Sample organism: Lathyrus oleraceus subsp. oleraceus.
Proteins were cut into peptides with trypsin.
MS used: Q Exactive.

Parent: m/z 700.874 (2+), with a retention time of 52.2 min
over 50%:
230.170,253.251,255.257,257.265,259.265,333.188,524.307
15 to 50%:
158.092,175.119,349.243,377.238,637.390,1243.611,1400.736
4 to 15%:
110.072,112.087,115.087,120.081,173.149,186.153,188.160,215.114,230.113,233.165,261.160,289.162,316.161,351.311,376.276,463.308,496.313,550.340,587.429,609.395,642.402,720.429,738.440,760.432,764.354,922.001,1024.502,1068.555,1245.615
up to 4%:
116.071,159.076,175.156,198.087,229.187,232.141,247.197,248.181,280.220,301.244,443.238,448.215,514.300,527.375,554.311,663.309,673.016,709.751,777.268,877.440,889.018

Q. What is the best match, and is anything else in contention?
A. (+229.16)-FFITQSDTGR (prob. 0.99)

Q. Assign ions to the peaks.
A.
ion	m/z
y1	175.119
y2	232.141
y3	333.188
y4	448.215
y6	663.309
y7	764.354
y8	877.440
y9	1024.502
b1	377.238
b2	524.307
b3	637.390
b4	738.440
b7	1068.555
y1-NH3	158.092
y2-NH3	215.114
y3-NH3	316.161
b4-H2O	720.429
a1	349.243
a2	496.313
a3	609.395
parent	1400.736
R-NH3 immonium	112.087
F immonium	120.081
tag ion	230.170

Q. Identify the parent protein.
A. ACT domain-containing protein ACR (KIW84_066208, A0A9D4WHK6, Pisum sativum), residues 132 to 141.

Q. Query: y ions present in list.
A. y1, y2, y3, y4, y6, y7, y8 and y9.

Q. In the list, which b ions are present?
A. b1, b2, b3, b4 and b7.